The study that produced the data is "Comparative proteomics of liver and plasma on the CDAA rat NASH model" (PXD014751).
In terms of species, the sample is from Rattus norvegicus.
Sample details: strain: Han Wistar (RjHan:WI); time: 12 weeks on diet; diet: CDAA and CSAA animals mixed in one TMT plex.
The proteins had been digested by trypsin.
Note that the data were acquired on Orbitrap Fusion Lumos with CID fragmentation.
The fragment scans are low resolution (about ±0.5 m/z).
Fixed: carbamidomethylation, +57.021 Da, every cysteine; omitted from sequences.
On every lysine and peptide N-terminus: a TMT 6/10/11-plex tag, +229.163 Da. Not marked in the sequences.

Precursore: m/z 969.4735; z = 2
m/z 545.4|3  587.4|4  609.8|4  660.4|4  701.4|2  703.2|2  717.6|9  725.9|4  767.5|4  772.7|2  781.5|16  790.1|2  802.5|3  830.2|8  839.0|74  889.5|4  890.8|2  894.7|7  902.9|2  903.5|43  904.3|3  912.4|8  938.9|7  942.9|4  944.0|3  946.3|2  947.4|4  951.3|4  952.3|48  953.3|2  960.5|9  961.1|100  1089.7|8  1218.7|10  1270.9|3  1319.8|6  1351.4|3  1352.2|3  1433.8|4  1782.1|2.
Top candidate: KNTGTEETNQDEN
Probability: 99%
Alternative assignments: none found
Elemental formula: C72[13C]8H130N20[15N]2O33 | Monoisotopic mass: 1936.9380 Da | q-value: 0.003 | Protein's organism: Rattus norvegicus | Residues the ladder does not order: G4-E6
Identified fragments: b6++ = 545.4, b1 = 587.4, b7++ = 609.8, b8++ = 660.4, b2 = 701.4, y6-NH3 = 703.2, b9++ = 717.6, b10++ = 781.5, b3 = 802.5, b11++ = 839.0, b12++ = 903.5, prec-H2O++ = 960.5, b6 = 1089.7, b7 = 1218.7, b8 = 1319.8, y12 = 1351.4, b9 = 1433.8